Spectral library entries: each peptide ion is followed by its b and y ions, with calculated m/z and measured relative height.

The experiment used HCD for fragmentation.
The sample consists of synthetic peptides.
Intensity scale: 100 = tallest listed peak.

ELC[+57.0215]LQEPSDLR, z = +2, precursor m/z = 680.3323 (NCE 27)
• (175.12, 4) y1
• (243.13, 8) b2
• (288.20, 29) y2
• (403.16, 31) b3
• (403.23, 2) y3
• (422.71, 1) y7++
• (479.25, 1) y8++
• (490.26, 3) y4
• (516.25, 5) b4
• (559.27, 20) y9++
• (587.31, 100) y5
• (615.81, 2) y10++
• (644.31, 5) b5
• (716.36, 60) y6
• (773.35, 5) b6
• (844.42, 59) y7
• (957.50, 33) y8
• (1117.53, 18) y9

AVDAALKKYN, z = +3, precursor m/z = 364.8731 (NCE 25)
• (133.06, 5) y1
• (171.11, 8) b2
• (286.14, 3) b3
• (296.12, 2) y2
• (333.20, 3) y5++
• (357.18, 2) b4
• (368.72, 13) y6++
• (404.24, 19) y7++
• (424.22, 6) y3
• (461.75, 100) y8++
• (511.29, 42) y9++
• (552.31, 12) y4
• (665.40, 10) y5
• (736.44, 8) y6
• (807.47, 3) y7
• (922.50, 2) y8

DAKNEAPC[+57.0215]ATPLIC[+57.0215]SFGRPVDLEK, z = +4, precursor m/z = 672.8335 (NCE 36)
• (147.11, 29) y1
• (187.07, 7) b2
• (276.16, 11) y2
• (279.63, 3) b5++
• (286.17, 1) y7+++
• (315.17, 3) b3
• (363.67, 7) b7++
• (389.24, 21) y3
• (429.21, 6) b4
• (443.69, 8) b8++
• (479.21, 5) b9++
• (504.27, 5) y4
• (529.73, 4) b10++
• (544.29, 23) y14+++
• (558.25, 18) b5
• (574.31, 3) y10++
• (577.97, 4) y15+++
• (629.29, 54) b6
• (654.32, 22) y11++
• (687.35, 11) y18+++
• (710.87, 36) y12++
• (726.34, 4) b7
• (767.41, 20) y13++
• (815.93, 100) y14++
• (866.46, 13) y15++
• (886.37, 7) b8
• (901.98, 8) y16++
• (913.51, 5) y8
• (957.41, 7) b9
• (981.99, 3) y17++
• (1030.52, 3) y18++
• (1060.58, 5) y9
• (1147.61, 7) y10
• (1307.64, 7) y11
• (1420.73, 4) y12

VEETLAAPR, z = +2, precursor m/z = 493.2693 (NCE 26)
• (175.12, 2) y1
• (229.12, 56) b2
• (264.17, 2) y5++
• (272.17, 12) y2
• (343.21, 23) y3
• (358.16, 11) b3
• (379.21, 1) y7++
• (414.25, 54) y4
• (443.74, 2) y8++
• (459.21, 7) b4
• (527.33, 29) y5
• (572.29, 3) b5
• (628.38, 43) y6
• (643.33, 1) b6
• (757.42, 100) y7
• (886.46, 23) y8

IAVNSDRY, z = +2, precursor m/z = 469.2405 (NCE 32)
• (182.08, 9) y1
• (185.13, 49) b2
• (284.20, 3) b3
• (338.18, 18) y2
• (377.18, 2) y6++
• (453.21, 4) y3
• (540.24, 26) y4
• (654.28, 84) y5
• (753.35, 100) y6
• (824.39, 81) y7

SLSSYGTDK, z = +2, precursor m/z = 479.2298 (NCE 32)
• (147.11, 11) y1
• (201.12, 34) b2
• (262.14, 10) y2
• (288.16, 3) b3
• (363.19, 8) y3
• (420.21, 18) y4
• (583.27, 17) y5
• (670.30, 17) y6
• (757.34, 100) y7
• (870.42, 1) y8

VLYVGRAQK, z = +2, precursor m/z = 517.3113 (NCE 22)
• (213.16, 50) b2
• (411.24, 100) y7++
• (467.78, 25) y8++
• (559.33, 25) y5
• (658.40, 25) y6
• (821.46, 75) y7

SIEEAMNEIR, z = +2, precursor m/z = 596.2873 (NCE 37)
• (175.12, 28) y1
• (201.12, 46) b2
• (288.20, 37) y2
• (330.17, 8) b3
• (417.25, 10) y3
• (459.21, 3) b4
• (531.29, 35) y4
• (662.33, 40) y5
• (733.37, 66) y6
• (862.41, 56) y7
• (991.45, 100) y8